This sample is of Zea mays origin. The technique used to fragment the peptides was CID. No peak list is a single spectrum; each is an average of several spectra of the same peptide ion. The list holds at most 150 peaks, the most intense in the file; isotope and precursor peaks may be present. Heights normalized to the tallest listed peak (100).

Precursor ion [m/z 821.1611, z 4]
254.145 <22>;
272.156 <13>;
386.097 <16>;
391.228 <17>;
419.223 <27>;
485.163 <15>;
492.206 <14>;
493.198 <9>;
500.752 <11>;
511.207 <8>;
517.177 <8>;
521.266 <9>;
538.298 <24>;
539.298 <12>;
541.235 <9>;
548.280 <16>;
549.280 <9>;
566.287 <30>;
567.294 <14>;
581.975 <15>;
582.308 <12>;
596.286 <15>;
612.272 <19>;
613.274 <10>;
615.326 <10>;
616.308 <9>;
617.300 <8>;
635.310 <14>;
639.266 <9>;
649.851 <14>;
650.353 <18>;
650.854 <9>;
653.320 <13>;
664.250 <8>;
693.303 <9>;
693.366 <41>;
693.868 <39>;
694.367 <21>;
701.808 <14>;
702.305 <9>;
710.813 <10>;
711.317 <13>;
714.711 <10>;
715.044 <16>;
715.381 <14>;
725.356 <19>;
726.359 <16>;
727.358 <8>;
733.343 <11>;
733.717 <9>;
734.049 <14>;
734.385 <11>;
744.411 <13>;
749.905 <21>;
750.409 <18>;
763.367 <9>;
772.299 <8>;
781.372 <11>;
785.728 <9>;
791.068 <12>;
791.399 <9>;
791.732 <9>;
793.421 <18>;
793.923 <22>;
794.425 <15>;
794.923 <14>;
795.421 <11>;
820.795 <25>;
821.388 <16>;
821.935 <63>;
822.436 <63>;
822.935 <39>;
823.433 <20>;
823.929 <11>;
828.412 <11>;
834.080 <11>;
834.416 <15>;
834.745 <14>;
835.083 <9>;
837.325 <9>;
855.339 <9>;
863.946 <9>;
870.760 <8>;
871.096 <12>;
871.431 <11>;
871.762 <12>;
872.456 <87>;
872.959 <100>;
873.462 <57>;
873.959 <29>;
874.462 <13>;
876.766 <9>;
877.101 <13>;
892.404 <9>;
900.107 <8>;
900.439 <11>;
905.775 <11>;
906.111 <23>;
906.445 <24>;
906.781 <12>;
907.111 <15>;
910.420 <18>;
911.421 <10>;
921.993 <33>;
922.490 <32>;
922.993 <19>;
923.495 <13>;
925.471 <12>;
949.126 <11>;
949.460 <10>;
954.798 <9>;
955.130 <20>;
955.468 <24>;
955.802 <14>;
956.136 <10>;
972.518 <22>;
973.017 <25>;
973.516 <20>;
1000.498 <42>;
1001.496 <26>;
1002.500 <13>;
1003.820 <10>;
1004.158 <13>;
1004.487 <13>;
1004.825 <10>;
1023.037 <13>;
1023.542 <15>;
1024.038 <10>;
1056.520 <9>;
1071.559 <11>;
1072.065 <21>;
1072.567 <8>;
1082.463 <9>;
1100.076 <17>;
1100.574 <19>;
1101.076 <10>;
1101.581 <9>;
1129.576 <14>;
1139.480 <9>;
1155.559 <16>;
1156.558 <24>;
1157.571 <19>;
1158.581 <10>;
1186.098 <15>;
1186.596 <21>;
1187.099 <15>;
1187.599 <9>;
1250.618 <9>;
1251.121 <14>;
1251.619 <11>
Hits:
1. GTIFFSQ[+0.9840]EGDGPTTVTGSISGLKPGLHGFHVH (confidence 99%)
PTMs: deamidation on Q7
Calculated mass: 3280.6153 Da
Backbone bonds with an ion: 19 of 31
Taxon: Zea mays
Peak identities: y5 at 596.286; y6 at 733.343; y9 at 1000.498; y9^2 at 500.752; y12^2 at 649.851; y13^2 at 693.366; y14^2 at 749.905; y15^2 at 793.421; y17^2 at 872.456; y17^3 at 581.975; y18^2 at 921.993; y19^2 at 972.518; y20^2 at 1023.037; y21^2 at 1071.559; y21^3 at 714.711; y22^2 at 1100.076; y22^3 at 733.717; y24^2 at 1186.098; y24^3 at 791.068; y25^2 at 1250.618; y25^3 at 834.080; y27^3 at 906.111; y28^3 at 955.130; b3 at 272.156; b4 at 419.223; b5 at 566.287; b6 at 653.320; y17-17^2 at 863.946; b3-18 at 254.145; b6-18 at 635.310; a4 at 391.228; a5 at 538.298; int. FFSQ[+0.9840] at 511.207; a5 iso1 at 539.298; b5 iso1 at 567.294; y17^3 iso1 at 582.308; y12^2 iso1 at 650.353; y12^2 iso2 at 650.854; y13^2 iso1 at 693.868; y13^2 iso2 at 694.367; y21^3 iso1 at 715.044; y21^3 iso2 at 715.381; y22^3 iso1 at 734.049; y22^3 iso2 at 734.385; y14^2 iso1 at 750.409; y24^3 iso1 at 791.399; y24^3 iso2 at 791.732; y15^2 iso1 at 793.923; y15^2 iso2 at 794.425; y15^2 iso3 at 794.923; y25^3 iso1 at 834.416; y25^3 iso2 at 834.745; y25^3 iso3 at 835.083; y17^2 iso1 at 872.959; y17^2 iso2 at 873.462; y17^2 iso3 at 873.959; y27^3 iso1 at 906.445; y27^3 iso2 at 906.781; y27^3 iso3 at 907.111; y18^2 iso1 at 922.490; y18^2 iso2 at 922.993; y18^2 iso3 at 923.495; y28^3 iso1 at 955.468; y28^3 iso2 at 955.802; y28^3 iso3 at 956.136; y19^2 iso1 at 973.017; y19^2 iso2 at 973.516; y9 iso1 at 1001.496; y9 iso2 at 1002.500; y20^2 iso1 at 1023.542; y20^2 iso2 at 1024.038; y21^2 iso1 at 1072.065; y21^2 iso2 at 1072.567; y22^2 iso1 at 1100.574; y22^2 iso2 at 1101.076; y22^2 iso3 at 1101.581; y24^2 iso1 at 1186.596; y24^2 iso2 at 1187.099; y24^2 iso3 at 1187.599; y25^2 iso1 at 1251.121; y25^2 iso2 at 1251.619